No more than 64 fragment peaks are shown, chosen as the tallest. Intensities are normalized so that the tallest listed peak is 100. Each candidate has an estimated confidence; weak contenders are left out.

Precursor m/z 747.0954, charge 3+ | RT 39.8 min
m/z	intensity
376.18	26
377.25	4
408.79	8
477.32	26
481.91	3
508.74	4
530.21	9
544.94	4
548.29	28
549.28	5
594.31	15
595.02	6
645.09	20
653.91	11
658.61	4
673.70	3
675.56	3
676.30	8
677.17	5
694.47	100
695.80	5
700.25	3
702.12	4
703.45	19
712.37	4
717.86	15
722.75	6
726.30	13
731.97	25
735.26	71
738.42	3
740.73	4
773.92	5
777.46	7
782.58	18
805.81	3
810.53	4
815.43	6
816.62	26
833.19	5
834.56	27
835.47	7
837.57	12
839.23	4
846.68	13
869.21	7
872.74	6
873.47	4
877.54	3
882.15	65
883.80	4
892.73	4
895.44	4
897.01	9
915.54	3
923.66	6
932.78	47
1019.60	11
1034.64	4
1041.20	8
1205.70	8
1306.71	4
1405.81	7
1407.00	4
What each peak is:
y1 +K(+229.16): 376.18
y2 +T: 477.32
y3 +A: 548.29
y4 +Q: 676.30
y5 +T: 777.46
y6 +G: 834.56
y8 +TV: 1034.64
b6: 815.43
b8 +GF: 1019.60
b10 +SV: 1205.70
b11 +T: 1306.71
b11^2: 653.91
b12 +V: 1405.81
b12^2: 703.45
b13^2 +G: 731.97
b14^2 +T: 782.58
b15^2 +Q: 846.68
b16^2 +A: 882.15
b17^2 +T: 932.78
y3-H2O: 530.21
y6-H2O: 816.62
y7-H2O: 915.54
b10-H2O^2: 594.31
b11-H2O^2: 645.09
b12-H2O^2: 694.47
b15-H2O^2: 837.57
y1 13C: 377.25
y3 13C: 549.28
y6 13C: 835.47
b12 13C: 1407.00
Ranked matches:
- (+229.16)-NTSGILGFSVTVGTQATK(+229.16) (0.99)
Modified residues: a TMT 6/10/11-plex tag on the N-terminus and a TMT 6/10/11-plex tag on K18; Elemental formula: C93[13C]8H169N23[15N]2O31; Bonds covered: 10 of 17; From protein: Nardilysin (NRDC, O43847); Position in protein: 968-985; Organism: Homo sapiens; Neutral mass: 2238.264 Da

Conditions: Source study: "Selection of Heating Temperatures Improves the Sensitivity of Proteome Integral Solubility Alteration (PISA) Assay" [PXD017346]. Sample from Homo sapiens. Recorded for this sample: material: cell line lysate. enzyme=trypsin. Which instrument and fragmentation? Orbitrap Fusion and CID. Fragment masses are of low resolution, good to about 0.5 m/z.